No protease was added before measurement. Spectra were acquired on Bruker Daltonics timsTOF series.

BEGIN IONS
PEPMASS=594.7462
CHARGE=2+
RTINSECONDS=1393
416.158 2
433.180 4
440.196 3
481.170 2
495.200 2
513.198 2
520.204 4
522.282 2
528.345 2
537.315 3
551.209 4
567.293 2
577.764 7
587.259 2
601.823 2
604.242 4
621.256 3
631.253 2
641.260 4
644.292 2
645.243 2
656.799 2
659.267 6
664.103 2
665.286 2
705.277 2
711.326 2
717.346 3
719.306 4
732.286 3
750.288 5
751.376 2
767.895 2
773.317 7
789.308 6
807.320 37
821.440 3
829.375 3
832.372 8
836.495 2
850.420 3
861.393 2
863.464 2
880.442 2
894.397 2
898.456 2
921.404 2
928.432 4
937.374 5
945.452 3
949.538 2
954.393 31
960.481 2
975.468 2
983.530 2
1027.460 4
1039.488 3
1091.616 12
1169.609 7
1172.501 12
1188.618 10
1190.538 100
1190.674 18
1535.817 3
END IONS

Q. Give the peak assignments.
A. 433.180 (y3); 520.204 (y4); 621.256 (y5); 750.288 (y6); 807.320 (y7); 954.393 (y8); 416.158 (y3-NH3); 604.242 (y5-NH3); 732.286 (y6-H2O); 789.308 (y7-H2O); 937.374 (y8-NH3); 495.200 (b9-H2O^2+)

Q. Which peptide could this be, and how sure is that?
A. SFFGETSHNY
Match confidence: confident

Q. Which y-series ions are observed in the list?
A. y3, y4, y5, y6, y7 and y8.

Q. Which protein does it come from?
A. Matrin-3 (MATR3, P43243), residues 234 to 243.

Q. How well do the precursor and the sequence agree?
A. Theory gives m/z 594.7515; the error is then -8.8 ppm.